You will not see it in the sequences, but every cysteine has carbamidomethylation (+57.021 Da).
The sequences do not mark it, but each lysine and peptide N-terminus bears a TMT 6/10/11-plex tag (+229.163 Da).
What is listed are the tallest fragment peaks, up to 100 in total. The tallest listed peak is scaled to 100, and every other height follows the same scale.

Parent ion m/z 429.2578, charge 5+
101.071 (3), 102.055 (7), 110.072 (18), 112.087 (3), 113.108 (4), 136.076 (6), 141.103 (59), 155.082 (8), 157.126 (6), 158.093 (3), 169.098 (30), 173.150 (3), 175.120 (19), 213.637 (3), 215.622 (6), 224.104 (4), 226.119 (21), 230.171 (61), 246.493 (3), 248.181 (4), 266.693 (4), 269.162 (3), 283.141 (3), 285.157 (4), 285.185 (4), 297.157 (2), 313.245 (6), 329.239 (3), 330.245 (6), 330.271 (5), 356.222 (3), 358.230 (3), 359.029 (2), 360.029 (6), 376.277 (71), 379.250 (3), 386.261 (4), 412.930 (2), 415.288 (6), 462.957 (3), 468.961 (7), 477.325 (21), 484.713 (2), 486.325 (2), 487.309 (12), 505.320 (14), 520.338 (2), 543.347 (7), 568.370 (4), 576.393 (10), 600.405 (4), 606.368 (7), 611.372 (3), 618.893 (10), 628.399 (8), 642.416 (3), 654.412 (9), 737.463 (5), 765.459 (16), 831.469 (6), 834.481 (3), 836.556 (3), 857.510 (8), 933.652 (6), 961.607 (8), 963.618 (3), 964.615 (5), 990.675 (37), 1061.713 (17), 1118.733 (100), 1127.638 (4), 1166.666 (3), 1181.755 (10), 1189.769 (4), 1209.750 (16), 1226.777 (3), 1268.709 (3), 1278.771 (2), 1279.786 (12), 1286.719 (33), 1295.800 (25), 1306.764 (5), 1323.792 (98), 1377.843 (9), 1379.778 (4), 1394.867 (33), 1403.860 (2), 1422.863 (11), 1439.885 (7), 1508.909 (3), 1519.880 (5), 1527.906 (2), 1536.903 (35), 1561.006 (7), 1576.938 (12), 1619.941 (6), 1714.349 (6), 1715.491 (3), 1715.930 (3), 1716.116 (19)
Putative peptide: RLEHSKNVNTEK (99%)
Modifications: only the fixed ones | Molecular formula: C84[13C]12H163N24[15N]3O27 | Monoisotopic mass: 2141.2525 Da | Mass error: +0.0 ppm | From protein: Eukaryotic translation initiation factor 5B (EIF5B, O60841) | Position in protein: 617-628 | Organism: Homo sapiens
Fragment annotation: Imm-E = 102.055, Imm-H = 110.072, Imm-R-NH3 = 112.087, whole tag = 230.171, y1 = 376.277, y2-H2O = 487.309, y2 = 505.320, a3 = 600.405, y3 = 606.368, b3-NH3 = 611.372, b3 = 628.399, a4 = 737.463, b4 = 765.459, b5-H2O = 834.481, a6 = 1181.755, b6 = 1209.750, a7 = 1295.800, b7-NH3 = 1306.764, b7 = 1323.792, a8 = 1394.867, b8 = 1422.863, a9 = 1508.909, b9-NH3 = 1519.880, b9 = 1536.903, b10-H2O = 1619.941

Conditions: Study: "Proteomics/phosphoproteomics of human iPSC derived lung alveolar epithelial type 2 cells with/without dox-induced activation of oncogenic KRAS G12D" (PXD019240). Sample source (organism): Homo sapiens. The sample: strain: iPSC line with NKX2-1 GFP and SFTPC tdTomato reporters; material: iPSC-derived alveolar epithelial type 2 cells; genotype: doxycycline-inducible KRAS G12D in AAVS1; extract: whole proteome; tmt mix: doxycycline vs vehicle. enzyme=trypsin. The instrument in this experiment was Q Exactive HF-X. Fragment peaks have been charge-reduced to 1+ wherever their charge could be determined.